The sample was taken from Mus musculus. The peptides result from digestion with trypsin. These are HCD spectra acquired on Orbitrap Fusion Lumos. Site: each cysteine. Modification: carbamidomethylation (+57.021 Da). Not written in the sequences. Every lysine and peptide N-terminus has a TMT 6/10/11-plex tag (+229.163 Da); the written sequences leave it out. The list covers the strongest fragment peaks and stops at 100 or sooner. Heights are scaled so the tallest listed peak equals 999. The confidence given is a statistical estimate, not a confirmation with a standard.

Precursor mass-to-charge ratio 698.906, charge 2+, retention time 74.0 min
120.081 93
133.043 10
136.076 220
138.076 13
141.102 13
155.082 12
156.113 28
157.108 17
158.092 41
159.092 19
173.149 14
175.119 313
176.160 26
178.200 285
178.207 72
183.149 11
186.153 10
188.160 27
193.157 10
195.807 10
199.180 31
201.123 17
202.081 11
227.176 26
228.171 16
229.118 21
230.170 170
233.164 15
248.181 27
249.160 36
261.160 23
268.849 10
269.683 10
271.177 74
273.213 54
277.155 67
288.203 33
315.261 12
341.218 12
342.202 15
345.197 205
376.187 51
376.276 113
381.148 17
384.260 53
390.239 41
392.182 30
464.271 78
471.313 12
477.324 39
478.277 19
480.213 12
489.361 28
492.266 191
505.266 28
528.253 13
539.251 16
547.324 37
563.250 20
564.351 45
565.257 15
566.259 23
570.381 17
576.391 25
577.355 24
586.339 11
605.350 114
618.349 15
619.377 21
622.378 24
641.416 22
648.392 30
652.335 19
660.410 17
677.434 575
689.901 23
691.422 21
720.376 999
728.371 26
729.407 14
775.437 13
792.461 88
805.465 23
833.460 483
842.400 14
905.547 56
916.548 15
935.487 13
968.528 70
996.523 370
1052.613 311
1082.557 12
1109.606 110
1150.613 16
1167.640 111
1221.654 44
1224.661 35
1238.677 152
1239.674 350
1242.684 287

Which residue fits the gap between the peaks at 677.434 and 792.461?
It works out to 115.027, which fits aspartate (D) (residue mass 115.027).

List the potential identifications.
DFIDIYLLR
Confidence: 0.99

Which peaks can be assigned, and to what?
175.119 -> y1+; 288.203 -> y2+; 564.351 -> y4+; 677.434 -> y5+; 792.461 -> y6+; 905.547 -> y7+; 1052.613 -> y8+; 345.197 -> b1+; 492.266 -> b2+; 605.350 -> b3+; 720.376 -> b4+; 833.460 -> b5+; 996.523 -> b6+; 1109.606 -> b7+; 157.108 -> y1-H2O+; 158.092 -> y1-NH3+; 271.177 -> y2-NH3+; 384.260 -> y3-NH3+; 547.324 -> y4-NH3+; 660.410 -> y5-NH3+; 775.437 -> y6-NH3+; 464.271 -> a2+; 577.355 -> a3+; 805.465 -> a5+; 968.528 -> a6+; 689.901 -> precursor-H2O++; 199.180 -> int. LL-CO; 201.123 -> int. ID-CO; 227.176 -> int. LL; 229.118 -> int. ID; 233.164 -> int. FI-CO; 249.160 -> int. IY-CO; 261.160 -> int. FI; 277.155 -> int. IY; 342.202 -> int. IDI; 376.187 -> int. FID; 390.239 -> int. IYL; 392.182 -> int. DIY; 505.266 -> int. IDIY; 120.081 -> immonium F; 136.076 -> immonium Y; 230.170 -> intact tag

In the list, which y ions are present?
y1, y2, y4, y5, y6, y7 and y8.

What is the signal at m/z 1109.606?
At m/z 1109.606: b7+, corresponding to the first 7 residues (DFIDIYL), charge 1+.

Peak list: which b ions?
b1, b2, b3, b4, b5, b6 and b7.